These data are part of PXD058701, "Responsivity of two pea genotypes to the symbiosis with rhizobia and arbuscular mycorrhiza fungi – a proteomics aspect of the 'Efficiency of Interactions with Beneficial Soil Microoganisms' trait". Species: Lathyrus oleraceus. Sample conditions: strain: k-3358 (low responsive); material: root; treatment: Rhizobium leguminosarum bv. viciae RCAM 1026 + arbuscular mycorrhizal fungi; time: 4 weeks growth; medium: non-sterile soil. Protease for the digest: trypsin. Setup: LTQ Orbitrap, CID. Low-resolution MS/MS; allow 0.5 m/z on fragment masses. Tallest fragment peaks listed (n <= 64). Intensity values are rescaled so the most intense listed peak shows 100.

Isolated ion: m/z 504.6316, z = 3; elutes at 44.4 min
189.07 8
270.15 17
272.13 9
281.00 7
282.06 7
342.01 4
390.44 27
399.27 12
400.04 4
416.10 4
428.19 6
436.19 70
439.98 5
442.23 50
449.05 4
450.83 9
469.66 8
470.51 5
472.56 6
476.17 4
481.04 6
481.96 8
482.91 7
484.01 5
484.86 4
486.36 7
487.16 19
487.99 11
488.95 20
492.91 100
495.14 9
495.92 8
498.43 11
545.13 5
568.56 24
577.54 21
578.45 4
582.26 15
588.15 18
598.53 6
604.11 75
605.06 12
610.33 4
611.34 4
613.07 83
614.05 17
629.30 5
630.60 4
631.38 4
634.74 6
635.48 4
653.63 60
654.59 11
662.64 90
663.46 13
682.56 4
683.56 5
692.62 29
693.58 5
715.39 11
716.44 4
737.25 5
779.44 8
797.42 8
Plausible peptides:
1. STVAEKVPAEKKPK - 99%
Chemical formula: C67H118N18O21; Monoisotopic mass: 1510.8719 Da; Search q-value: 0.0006; Source protein: Histone H2B (KIW84_076102, A0A9D4VVF3); Protein positions: 60-73; Neutral mass: 1510.873 Da; Stretches of unproven order: S1-T2, E5-V7, P8-A9, E10-K14
Fragment ions: 189.07 -> b2, 270.15 -> b3-H2O, 390.44 -> y7-H2O 2+, 399.27 -> y7 2+, 442.23 -> b9 2+ or y12 3+, 568.56 -> y10-H2O 2+, 577.54 -> y10 2+, 613.07 -> y11 2+, 629.30 -> y5, 653.63 -> y12-H2O 2+, 662.64 -> y12 2+, 715.39 -> b7, 716.44 -> b7 isotope, 797.42 -> y7